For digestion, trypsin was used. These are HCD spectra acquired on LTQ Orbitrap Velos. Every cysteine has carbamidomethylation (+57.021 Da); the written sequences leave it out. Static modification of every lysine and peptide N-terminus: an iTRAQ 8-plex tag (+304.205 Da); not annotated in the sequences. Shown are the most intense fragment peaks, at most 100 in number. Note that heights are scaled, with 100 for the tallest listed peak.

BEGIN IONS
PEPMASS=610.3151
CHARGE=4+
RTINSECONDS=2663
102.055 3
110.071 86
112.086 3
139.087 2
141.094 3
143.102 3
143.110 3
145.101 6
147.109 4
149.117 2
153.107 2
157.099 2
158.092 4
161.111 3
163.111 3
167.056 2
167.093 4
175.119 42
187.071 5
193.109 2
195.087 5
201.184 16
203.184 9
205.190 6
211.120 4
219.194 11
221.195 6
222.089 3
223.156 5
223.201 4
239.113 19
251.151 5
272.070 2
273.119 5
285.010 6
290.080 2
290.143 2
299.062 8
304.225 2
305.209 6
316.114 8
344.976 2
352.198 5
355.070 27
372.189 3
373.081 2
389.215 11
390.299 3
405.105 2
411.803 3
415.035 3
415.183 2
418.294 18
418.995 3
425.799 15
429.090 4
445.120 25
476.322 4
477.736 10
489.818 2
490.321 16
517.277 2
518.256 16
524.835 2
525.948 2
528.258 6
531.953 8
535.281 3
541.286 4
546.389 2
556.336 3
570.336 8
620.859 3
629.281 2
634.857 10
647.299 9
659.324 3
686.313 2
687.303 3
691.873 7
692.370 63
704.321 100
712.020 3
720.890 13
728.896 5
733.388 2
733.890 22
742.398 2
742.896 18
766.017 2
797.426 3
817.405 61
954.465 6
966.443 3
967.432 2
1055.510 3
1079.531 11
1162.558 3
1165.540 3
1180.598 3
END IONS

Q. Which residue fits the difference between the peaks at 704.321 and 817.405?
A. Gap of 113.084 observed, consistent with residue mass 113.084 for leucine or isoleucine (L/I).

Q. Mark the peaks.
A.
175.119 y1
290.143 y2
389.215 y3
518.256 y4
647.299 y5
704.321 y6
817.405 y7
954.465 y8
477.736 y8^2
1055.510 y9
528.258 y9^2
418.294 b1
425.799 b2^2
490.321 b3^2
570.336 b4^2
634.857 b5^2
692.370 b6^2
742.896 b7^2
541.286 b8^3
158.092 y1-NH3
273.119 y2-NH3
372.189 y3-NH3
629.281 y5-H2O
686.313 y6-H2O
687.303 y6-NH3
733.890 b7-H2O^2
390.299 a1
187.071 int GE
211.120 int TH-CO
223.156 int HL-CO
239.113 int TH
251.151 int HL
272.070 int EC-H2O
290.080 int EC
316.114 int GEE
352.198 int THL
405.105 int CED
415.183 int GEEV
102.055 imm E
110.071 imm H
112.086 imm R-NH3
305.209 cleaved tag

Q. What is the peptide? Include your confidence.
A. LKECEDTHLGEEVDR, probability 0.99

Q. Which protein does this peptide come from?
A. Nardilysin (Nrdc, P47245, Rattus norvegicus), residues 1035 to 1049.